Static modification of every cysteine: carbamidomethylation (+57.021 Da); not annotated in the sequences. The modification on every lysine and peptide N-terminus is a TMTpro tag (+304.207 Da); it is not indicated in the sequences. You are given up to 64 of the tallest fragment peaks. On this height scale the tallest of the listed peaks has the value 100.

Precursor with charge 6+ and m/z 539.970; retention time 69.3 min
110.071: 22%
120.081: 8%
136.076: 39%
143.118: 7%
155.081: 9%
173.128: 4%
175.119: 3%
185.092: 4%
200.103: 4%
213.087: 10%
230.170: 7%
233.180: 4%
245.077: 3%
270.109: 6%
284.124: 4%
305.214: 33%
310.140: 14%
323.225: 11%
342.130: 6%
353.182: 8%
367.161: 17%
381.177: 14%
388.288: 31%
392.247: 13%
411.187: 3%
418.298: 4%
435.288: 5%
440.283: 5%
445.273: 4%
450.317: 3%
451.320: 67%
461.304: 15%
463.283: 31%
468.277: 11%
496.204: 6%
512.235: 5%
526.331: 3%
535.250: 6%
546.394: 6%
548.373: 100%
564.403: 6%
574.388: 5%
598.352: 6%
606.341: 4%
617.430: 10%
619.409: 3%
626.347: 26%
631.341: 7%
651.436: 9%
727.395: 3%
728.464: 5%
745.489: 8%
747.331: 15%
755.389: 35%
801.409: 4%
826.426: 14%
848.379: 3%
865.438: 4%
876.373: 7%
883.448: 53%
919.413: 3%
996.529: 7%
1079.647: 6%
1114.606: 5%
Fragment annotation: 451.320 [y1 +K]; 548.373 [y2 +P]; 619.409 [y3 +A]; 1114.606 [y8]; 392.247 [b1 +S]; 463.283 [b2 +A]; 626.347 [b3 +Y]; 755.389 [b4 +E]; 826.426 [b5 +A]; 883.448 [b6 +G]; 996.529 [b7 +I]; 445.273 [b2-H2O]; 865.438 [b6-H2O]; 435.288 [a2]; 598.352 [a3]; 727.395 [a4]; 155.081 [internal PG]; 185.092 [internal PD-CO]; 200.103 [internal QA]; 213.087 [internal PD]; 245.077 [internal DE]; 270.109 [internal GPD]; 284.124 [internal PDA]; 310.140 [internal PPD]; 342.130 [internal PDE]; 367.161 [internal PGPD]; 381.177 [internal PPDA]; 496.204 [internal PGPDE]; 535.250 [internal PPDAPG]; 546.394 [internal LK]; 617.430 [internal ALK]; 745.489 [internal QALK]; 136.076 [immonium Y]; 305.214 [cleaved tag]
What it could be:
- SAYEAGIQALKPPDAPGPDEAPK (confident)
Modifications: only the fixed ones | Elemental formula: C127[13C]21H235N29[15N]6O44 | Monoisotopic mass: 3233.7754 Da | Bonds covered: 11 of 22 | Precursor neutral mass: 3233.776 Da | Order not shown by the fragments: Q8-A15, P16-E20

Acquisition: This one is from Rattus norvegicus. Sample conditions: material: hippocampus; time: aged (70 weeks old at start); tmt mix: ethanol gavage and water gavage rats; fraction: 2. The digestion used trypsin. The mass spectrometer used for acquisition was Q Exactive HF.